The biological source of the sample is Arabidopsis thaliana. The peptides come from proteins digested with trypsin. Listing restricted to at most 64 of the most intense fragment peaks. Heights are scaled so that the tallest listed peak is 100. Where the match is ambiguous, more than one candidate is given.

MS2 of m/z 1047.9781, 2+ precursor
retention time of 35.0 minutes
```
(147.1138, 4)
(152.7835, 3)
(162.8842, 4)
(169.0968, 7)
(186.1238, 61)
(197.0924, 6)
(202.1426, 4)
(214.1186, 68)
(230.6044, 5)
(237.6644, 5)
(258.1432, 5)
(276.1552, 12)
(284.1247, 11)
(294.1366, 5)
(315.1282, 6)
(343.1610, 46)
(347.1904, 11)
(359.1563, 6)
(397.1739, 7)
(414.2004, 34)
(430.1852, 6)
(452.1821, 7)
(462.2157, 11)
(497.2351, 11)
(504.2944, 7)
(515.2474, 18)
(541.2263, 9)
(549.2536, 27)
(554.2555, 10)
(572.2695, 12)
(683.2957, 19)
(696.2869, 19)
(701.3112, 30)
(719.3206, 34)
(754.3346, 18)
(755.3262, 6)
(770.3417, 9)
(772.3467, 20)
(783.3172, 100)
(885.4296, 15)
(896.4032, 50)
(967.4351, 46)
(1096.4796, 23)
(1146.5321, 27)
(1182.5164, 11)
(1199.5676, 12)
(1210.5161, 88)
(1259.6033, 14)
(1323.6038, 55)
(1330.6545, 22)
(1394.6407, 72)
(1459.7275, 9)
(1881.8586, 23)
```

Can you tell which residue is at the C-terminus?
Lysine, K.

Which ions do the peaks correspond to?
m/z 147.1138: y1+ +K
m/z 276.1552: y2+ +E
m/z 347.1904: y3+ +A
m/z 462.2157: y4+ +D
m/z 549.2536: y5+ +S
m/z 696.2869: y6+ +M[+15.9949]
m/z 783.3172: y7+ +S
m/z 896.4032: y8+ +L
m/z 967.4351: y9+ +A
m/z 1096.4796: y10+ +E
m/z 1210.5161: y11+ +N
m/z 1323.6038: y12+ +L
m/z 1394.6407: y13+ +A
m/z 1881.8586: y18+
m/z 214.1186: b2+ +NV
m/z 343.1610: b3+ +E
m/z 414.2004: b4+ +A
m/z 515.2474: b5+ +T
m/z 572.2695: b6+ +G
m/z 701.3112: b7+ +E
m/z 772.3467: b8+ +A
m/z 885.4296: b9+ +L
m/z 1199.5676: b12+ +NEA
m/z 258.1432: y2-H2O+
m/z 719.3206: y7-CH4SO+
m/z 1146.5321: y11-CH4SO+
m/z 1259.6033: y12-CH4SO+
m/z 1330.6545: y13-CH4SO+
m/z 197.0924: b2-NH3+
m/z 397.1739: b4-NH3+
m/z 497.2351: b5-H2O+
m/z 554.2555: b6-H2O+
m/z 683.2957: b7-H2O+
m/z 754.3346: b8-H2O+
m/z 755.3262: b8-NH3+
m/z 1182.5164: b12-NH3+
m/z 186.1238: a2+
m/z 315.1282: NEA internal
m/z 359.1563: EATG internal

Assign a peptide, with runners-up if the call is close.
* NVEATGEALNEALSM[+15.9949]SDAEK 0.99

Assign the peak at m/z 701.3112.
Peak at m/z 701.3112, assigned b7+: the first 7 residues (NVEATGE), charge 1+.

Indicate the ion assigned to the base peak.
What appears at m/z 783.3172 is y7+, namely the last 7 residues (SMSDAEK), charge 1+.